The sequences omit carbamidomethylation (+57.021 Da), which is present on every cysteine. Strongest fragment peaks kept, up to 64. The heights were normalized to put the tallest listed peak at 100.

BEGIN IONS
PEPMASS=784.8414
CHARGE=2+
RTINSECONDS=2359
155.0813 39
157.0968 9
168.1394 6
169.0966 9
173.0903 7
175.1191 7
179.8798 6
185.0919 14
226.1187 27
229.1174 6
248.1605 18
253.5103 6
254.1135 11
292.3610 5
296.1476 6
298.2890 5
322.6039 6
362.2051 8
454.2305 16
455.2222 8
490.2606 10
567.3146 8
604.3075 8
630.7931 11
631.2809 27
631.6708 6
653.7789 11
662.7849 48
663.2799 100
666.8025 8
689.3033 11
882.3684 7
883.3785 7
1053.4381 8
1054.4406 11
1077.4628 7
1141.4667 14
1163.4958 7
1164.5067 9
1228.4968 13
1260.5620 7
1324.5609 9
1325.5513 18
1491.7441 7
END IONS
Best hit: ATAPSSGN(+0.98)M(+15.99)MNQNTK
How sure: possible, 45%
Lower-ranked matches: ATAPSSGN(+0.98)MM(+15.99)NQNTK (unlikely, 35%); ATAPSSGNM(+15.99)MN(+0.98)QNTK (unlikely, 10%)
Protein's organism: Aquifex aeolicus
Observed mass: 1567.668 Da
Assignments, taking the likeliest candidate:
mz,ion
155.0813,b2-H2O+
157.0968,internal PS-CO
169.0966,internal AP
173.0903,b2+
185.0919,internal PS
226.1187,b3-H2O+
248.1605,y2+
362.2051,y3+
490.2606,y4+
604.3075,y5+
631.2809,y12-CH4SO++
663.2799,y12++
1054.4406,y9+
1077.4628,y10-CH4SO+
1141.4667,y10+
1164.5067,y11-CH4SO+
1228.4968,y11+
1325.5513,y12+

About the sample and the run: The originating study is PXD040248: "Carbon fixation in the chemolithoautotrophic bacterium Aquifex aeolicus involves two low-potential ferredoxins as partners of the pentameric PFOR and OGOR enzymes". The sample material stems from Aquifex aeolicus. Sample details: strain: VF5; material: cells; medium: SME mineral medium with thiosulfate under H2/CO2; time: late exponential phase; extract: total protein extract (5% SDS), S-Trap digestion. The enzyme used for digestion was trypsin. Instrument: Q Exactive (fragmentation by HCD).